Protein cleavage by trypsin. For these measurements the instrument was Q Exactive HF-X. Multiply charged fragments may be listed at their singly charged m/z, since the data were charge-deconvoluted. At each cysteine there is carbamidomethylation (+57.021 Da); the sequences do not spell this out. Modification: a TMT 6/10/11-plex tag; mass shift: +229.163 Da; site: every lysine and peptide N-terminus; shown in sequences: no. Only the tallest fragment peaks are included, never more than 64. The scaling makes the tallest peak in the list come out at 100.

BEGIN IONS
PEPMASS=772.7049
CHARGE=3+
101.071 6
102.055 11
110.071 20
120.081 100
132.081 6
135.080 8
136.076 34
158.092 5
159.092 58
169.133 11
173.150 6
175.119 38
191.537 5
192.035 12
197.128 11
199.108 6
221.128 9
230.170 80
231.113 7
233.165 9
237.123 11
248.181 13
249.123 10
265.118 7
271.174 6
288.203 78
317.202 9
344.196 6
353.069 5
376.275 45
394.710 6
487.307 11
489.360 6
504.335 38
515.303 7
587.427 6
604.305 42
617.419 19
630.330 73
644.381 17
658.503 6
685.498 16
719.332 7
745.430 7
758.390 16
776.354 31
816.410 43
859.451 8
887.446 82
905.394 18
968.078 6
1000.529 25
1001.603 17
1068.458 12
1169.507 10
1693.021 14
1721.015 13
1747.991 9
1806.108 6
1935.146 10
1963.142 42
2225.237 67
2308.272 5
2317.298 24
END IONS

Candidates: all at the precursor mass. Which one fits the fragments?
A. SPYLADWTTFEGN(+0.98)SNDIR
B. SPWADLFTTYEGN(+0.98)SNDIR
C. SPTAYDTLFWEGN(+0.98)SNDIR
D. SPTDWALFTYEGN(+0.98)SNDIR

Answer: D
Series b and y, matched ions: 7 for A, 9 for B, 8 for C and 14 for D.

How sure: 98%
Interpreted peaks: 102.055: E immonium, 120.081: F immonium, 136.076: Y immonium, 158.092: y1-17, 159.092: W immonium, 175.119: y1, 199.108: int(PT), 221.128: int(FT-28), 230.170: intact tag, 231.113: int(FT-18), 237.123: int(TY-28), 249.123: int(FT), 265.118: int(TY), 271.174: y2-17, 288.203: y2, 317.202: b1, 487.307: a3, 515.303: b3, 604.305: y5, 630.330: b4, 719.332: y6, 776.354: y7, 816.410: b5, 859.451: a6, 887.446: b6, 905.394: y8, 1000.529: b7, 1068.458: y9, 1169.507: y10